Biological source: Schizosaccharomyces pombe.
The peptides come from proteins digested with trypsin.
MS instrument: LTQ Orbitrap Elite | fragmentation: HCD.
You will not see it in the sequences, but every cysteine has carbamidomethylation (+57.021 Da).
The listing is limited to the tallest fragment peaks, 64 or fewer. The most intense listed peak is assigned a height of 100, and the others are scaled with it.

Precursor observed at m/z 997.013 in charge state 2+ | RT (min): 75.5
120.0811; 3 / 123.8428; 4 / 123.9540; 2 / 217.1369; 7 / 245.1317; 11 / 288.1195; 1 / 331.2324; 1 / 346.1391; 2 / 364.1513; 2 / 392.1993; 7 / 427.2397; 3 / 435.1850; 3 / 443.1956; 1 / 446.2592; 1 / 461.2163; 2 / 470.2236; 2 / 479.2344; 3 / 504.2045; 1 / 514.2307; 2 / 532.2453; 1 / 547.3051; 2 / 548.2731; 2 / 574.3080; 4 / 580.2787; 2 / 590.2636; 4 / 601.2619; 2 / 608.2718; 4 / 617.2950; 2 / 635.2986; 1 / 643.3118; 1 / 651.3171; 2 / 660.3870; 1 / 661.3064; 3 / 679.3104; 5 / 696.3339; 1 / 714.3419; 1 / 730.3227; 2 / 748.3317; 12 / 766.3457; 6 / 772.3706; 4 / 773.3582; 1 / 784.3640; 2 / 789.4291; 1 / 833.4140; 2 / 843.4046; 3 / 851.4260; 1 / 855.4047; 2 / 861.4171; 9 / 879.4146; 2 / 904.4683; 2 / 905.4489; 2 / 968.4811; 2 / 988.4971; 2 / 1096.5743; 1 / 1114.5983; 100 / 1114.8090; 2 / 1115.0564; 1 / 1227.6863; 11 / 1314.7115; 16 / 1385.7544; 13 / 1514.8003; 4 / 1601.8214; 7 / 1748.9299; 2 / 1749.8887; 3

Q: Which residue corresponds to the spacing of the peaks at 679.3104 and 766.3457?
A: The peaks are 87.0353 apart, matching serine (S) with residue mass 87.0320.

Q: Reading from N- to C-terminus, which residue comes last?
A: K, that is, lysine.

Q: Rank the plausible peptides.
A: {"MLFSEASIPIDELTDALK": 0.99}

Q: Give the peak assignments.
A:
* 120.0811 = F immonium
* 217.1369 = a2
* 245.1317 = b2
* 288.1195 = internal SEA
* 331.2324 = y3
* 346.1391 = internal FSE-H2O
* 364.1513 = internal FSE
* 392.1993 = b3
* 435.1850 = internal FSEA
* 446.2592 = y4
* 461.2163 = b4-H2O
* 479.2344 = b4
* 547.3051 = y5
* 580.2787 = a5
* 590.2636 = b5-H2O
* 608.2718 = b5
* 651.3171 = a6
* 660.3870 = y6
* 661.3064 = b6-H2O
* 679.3104 = b6
* 748.3317 = b7-H2O
* 766.3457 = b7
* 789.4291 = y7
* 851.4260 = a8
* 861.4171 = b8-H2O
* 879.4146 = b8
* 904.4683 = y8
* 988.4971 = precursor-NH3^2
* 1096.5743 = y10-H2O
* 1114.5983 = y10
* 1227.6863 = y11
* 1314.7115 = y12
* 1385.7544 = y13
* 1514.8003 = y14
* 1601.8214 = y15
* 1748.9299 = y16

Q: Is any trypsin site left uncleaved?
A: No, none.

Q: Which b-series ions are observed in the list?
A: b2, b3, b4, b5, b6, b7 and b8.